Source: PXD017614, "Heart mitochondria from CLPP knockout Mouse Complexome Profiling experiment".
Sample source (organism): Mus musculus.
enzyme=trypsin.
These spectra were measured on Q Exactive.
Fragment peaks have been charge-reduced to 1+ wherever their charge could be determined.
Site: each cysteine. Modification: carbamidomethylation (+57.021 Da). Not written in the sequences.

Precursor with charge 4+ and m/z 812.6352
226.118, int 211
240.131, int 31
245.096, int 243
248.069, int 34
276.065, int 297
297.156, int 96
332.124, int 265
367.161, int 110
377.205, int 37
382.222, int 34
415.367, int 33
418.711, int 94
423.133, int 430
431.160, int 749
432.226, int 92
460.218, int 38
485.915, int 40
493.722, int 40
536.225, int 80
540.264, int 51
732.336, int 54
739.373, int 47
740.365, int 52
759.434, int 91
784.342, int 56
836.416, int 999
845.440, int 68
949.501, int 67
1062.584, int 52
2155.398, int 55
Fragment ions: [(377.205, "y(3) +TEK"), (540.264, "y(4) +Y"), (836.416, "y(8)"), (418.711, "y(8)²⁺"), (949.501, "y(9) +L"), (1062.584, "y(10) +I"), (276.065, "b(2) +DC"), (423.133, "b(3) +F"), (536.225, "b(4) +I"), (784.342, "b(14)-H2O²⁺"), (248.069, "a(2)"), (226.118, "GAP internal"), (245.096, "PM[Oxidation] internal"), (297.156, "PGAA internal"), (431.160, "PM[Oxidation]AD internal"), (460.218, "PGAAY internal")]
Proposed sequence: DCFIVYQGHHGDVGAPM[Oxidation]ADVILPGAAYTEK
Confidence: 90%
Not ruled out: none close
Chemical formula: C144H215N37O45S2
Theoretical neutral mass: 3246.5114 Da
Mass error: +0.1 ppm
Explained intensity: 78%
Bonds covered: 8 of 29
Measured neutral mass: 3246.512 Da
Order not shown by the fragments: D1-C2, V5-V20, P23-A26, T28-K30